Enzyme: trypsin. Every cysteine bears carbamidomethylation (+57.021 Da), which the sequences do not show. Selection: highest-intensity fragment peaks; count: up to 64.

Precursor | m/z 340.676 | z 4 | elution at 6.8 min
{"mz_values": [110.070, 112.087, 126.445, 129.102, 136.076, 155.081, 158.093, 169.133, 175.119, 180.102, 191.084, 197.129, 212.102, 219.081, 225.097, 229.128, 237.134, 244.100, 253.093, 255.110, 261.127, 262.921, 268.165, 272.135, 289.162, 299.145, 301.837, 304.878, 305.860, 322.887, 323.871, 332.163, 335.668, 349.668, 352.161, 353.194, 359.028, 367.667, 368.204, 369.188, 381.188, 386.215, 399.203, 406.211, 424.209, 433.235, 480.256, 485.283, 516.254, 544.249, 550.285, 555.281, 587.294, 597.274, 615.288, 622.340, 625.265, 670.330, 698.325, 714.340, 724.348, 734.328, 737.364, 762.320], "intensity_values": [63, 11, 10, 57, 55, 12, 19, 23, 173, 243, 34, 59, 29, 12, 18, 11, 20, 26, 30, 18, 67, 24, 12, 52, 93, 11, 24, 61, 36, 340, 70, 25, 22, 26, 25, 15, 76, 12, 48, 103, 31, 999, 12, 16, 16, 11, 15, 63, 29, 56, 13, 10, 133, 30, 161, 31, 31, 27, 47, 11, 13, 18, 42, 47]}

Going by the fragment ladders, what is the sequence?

Precursor (4+) at m/z 340.676: neutral mass 1358.675 Da.

y-ion ladder, read starting at the C-terminus, from H2O plus a proton (19.018):
y1 175.119: +156.101 = R
y2 289.162: +114.043 = N
y3 386.215: +97.053 = P
y4 485.283: +99.068 = V
y5 622.340: +137.057 = H
y6 737.364: +115.024 = D
MH+ - last y ion: 622.32 = residues not identified by this step

Reading from the N-terminal end, the b series starts at a proton (1.007):
b2 261.127: +260.120 = a gap that could be L/I + M(+15.99), or P + Y
b3 332.163: +71.036 = A

Between the cleavages of b 332.163 and y 737.364, by the precursor mass: 291.16 = a gap that could be K + Y

Combined: (260.120 Da)A(291.16 Da)DHVPNR. These steps give only the mass of each gap.

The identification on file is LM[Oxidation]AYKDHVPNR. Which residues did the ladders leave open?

260.120 = LM[Oxidation] (calculated 260.119)
291.16 = YK (calculated 291.158)
Whole peptide: calculated 1358.677 Da, measured 1358.675.

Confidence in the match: very strong
Annotation: 110.070 = imm. H | 112.087 = imm. R-NH3 | 136.076 = imm. Y | 158.093 = y1-NH3 | 175.119 = y1 | 191.084 = internal M[Oxidation]A-CO | 197.129 = b2-CH4SO | 212.102 = internal PN | 219.081 = internal M[Oxidation]A | 225.097 = internal DH-CO | 237.134 = internal HV | 253.093 = internal DH | 261.127 = b2 | 268.165 = b3-CH4SO | 272.135 = y2-NH3 | 289.162 = y2 | 332.163 = b3 | 352.161 = internal DHV | 368.204 = y3-H2O | 369.188 = y6^2+ | 381.188 = internal KDH | 386.215 = y3 | 433.235 = y7^2+ | 480.256 = internal KDHV | 485.283 = y4 | 544.249 = internal YKDH | 550.285 = y9^2+ | 615.288 = y10-NH3^2+ | 622.340 = y5 | 737.364 = y6